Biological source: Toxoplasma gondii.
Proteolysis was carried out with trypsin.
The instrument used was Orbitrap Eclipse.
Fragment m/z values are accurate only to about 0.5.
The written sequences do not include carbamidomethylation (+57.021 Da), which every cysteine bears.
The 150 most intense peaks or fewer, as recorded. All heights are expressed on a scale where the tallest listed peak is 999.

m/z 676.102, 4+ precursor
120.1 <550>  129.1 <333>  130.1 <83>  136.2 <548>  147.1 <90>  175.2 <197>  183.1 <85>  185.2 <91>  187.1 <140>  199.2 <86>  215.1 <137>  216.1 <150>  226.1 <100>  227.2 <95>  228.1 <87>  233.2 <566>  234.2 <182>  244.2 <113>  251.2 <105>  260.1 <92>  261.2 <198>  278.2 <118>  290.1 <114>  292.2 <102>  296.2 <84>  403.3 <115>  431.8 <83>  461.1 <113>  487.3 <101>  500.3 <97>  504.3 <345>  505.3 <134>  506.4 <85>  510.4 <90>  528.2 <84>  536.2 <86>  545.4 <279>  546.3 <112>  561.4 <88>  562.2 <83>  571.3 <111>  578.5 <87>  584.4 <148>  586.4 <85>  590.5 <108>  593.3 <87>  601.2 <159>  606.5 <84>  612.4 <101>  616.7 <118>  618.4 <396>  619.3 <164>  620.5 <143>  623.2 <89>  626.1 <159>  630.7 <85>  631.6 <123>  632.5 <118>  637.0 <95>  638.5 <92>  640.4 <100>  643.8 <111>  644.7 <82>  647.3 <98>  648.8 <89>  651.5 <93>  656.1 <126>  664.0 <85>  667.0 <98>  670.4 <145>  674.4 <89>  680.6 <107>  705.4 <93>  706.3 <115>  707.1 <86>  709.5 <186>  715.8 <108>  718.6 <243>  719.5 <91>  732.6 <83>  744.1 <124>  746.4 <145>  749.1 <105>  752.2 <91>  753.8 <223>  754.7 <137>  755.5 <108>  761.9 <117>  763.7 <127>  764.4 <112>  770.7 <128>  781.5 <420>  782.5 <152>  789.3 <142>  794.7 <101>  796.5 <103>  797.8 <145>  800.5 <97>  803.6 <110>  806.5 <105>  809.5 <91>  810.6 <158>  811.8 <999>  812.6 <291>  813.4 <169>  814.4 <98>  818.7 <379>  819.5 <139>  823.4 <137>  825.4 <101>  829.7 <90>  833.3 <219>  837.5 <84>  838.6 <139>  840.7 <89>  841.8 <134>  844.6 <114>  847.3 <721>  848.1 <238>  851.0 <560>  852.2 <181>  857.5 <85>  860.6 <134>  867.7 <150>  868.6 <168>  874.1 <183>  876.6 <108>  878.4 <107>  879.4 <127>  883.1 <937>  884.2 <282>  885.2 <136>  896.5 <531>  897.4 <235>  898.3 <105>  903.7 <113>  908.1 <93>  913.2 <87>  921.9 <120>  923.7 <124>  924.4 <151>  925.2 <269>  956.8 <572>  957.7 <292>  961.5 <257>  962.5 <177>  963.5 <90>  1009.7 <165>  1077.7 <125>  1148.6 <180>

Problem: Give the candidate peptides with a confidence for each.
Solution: KVVFAPKPPINEDADALDYNTLDR (99%)

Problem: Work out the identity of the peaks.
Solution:
mz,ion
120.1,Imm-F
136.2,Imm-Y
175.2,y1
290.1,y2
403.3,y3
487.3,y4-17
504.3,y4
505.3,y4 iso1
545.4,b5
546.3,b5 iso1
618.4,y5
619.3,y5 iso1
718.6,b13(2+)
764.4,y6-17
781.5,y6
782.5,y6 iso1
811.8,b15(2+)
847.3,b16(2+)
878.4,y7-18
896.5,y7
897.4,y7 iso1
903.7,b17(2+)
1077.7,b10

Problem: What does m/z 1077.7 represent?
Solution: m/z 1077.7 is due to b10, that is, the first 10 residues (KVVFAPKPPI), charge 1+.